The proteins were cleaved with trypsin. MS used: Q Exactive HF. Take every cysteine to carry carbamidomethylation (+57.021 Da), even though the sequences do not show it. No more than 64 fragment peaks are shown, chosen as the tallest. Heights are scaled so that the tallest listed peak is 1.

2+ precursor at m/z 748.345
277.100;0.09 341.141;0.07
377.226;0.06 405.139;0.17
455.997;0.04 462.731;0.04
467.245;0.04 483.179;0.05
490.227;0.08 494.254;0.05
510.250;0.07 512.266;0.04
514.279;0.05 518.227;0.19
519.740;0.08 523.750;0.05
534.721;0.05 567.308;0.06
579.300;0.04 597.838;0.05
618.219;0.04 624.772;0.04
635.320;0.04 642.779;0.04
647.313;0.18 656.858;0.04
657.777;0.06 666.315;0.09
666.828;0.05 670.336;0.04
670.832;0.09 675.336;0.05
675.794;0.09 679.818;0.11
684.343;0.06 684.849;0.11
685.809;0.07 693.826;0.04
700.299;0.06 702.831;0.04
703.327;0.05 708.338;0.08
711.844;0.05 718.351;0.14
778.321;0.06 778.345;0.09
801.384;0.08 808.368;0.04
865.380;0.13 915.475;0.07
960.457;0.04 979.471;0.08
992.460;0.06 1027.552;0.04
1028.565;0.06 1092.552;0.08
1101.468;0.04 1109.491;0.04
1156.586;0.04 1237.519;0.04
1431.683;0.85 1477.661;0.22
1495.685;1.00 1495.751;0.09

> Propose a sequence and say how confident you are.
M(+15.99)QELLM(+15.99)AHDFTK - 0.99

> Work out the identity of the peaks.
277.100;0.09 [?] 341.141;0.07 [?]
377.226;0.06 [?] 405.139;0.17 [b3+]
455.997;0.04 [?] 462.731;0.04 [?]
467.245;0.04 [?] 483.179;0.05 [?]
490.227;0.08 [?] 494.254;0.05 [?]
510.250;0.07 [y4+] 512.266;0.04 [?]
514.279;0.05 [?] 518.227;0.19 [b4+]
519.740;0.08 [?] 523.750;0.05 [?]
534.721;0.05 [?] 567.308;0.06 [b5-CH4SO+]
579.300;0.04 [?] 597.838;0.05 [?]
618.219;0.04 [?] 624.772;0.04 [b10++]
635.320;0.04 [?] 642.779;0.04 [?]
647.313;0.18 [y5+] 656.858;0.04 [?]
657.777;0.06 [?] 666.315;0.09 [y11-NH3++]
666.828;0.05 [?] 670.336;0.04 [?]
670.832;0.09 [?] 675.336;0.05 [?]
675.794;0.09 [?] 679.818;0.11 [?]
684.343;0.06 [?] 684.849;0.11 [?]
685.809;0.07 [?] 693.826;0.04 [?]
700.299;0.06 [?] 702.831;0.04 [?]
703.327;0.05 [?] 708.338;0.08 [?]
711.844;0.05 [?] 718.351;0.14 [y6+]
778.321;0.06 [?] 778.345;0.09 [b6+]
801.384;0.08 [y7-CH4SO+] 808.368;0.04 [?]
865.380;0.13 [y7+] 915.475;0.07 [?]
960.457;0.04 [y8-H2O+] 979.471;0.08 [?]
992.460;0.06 [?] 1027.552;0.04 [y9-CH4SO+]
1028.565;0.06 [?] 1092.552;0.08 [?]
1101.468;0.04 [b9+] 1109.491;0.04 [?]
1156.586;0.04 [?] 1237.519;0.04 [?]
1431.683;0.85 [?] 1477.661;0.22 [?]
1495.685;1.00 [precursor+] 1495.751;0.09 [?]